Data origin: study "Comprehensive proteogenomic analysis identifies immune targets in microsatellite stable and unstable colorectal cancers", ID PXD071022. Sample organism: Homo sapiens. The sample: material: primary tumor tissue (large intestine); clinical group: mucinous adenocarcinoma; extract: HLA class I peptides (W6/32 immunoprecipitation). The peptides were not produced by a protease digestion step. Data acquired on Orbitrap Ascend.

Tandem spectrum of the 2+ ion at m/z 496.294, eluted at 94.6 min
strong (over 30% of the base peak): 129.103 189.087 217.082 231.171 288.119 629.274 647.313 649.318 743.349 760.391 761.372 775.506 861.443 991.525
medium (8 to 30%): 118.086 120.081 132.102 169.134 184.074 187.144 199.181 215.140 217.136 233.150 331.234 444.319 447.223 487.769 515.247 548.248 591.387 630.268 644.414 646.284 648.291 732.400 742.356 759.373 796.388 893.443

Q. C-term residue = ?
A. It is leucine or isoleucine (L/I).

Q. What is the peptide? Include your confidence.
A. SEALFLKAI (prob. 0.99)

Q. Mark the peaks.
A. 120.08 -> imm. F; 132.10 -> y1+; 189.09 -> a2+; 217.08 -> b2+; 288.12 -> b3+; 331.23 -> y3+; 444.32 -> y4+; 591.39 -> y5+; 775.51 -> y7+

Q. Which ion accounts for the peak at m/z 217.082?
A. m/z 217.082 is labelled b2+, which refers to the first 2 residues (SE), charge 1+.

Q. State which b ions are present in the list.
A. b2 and b3.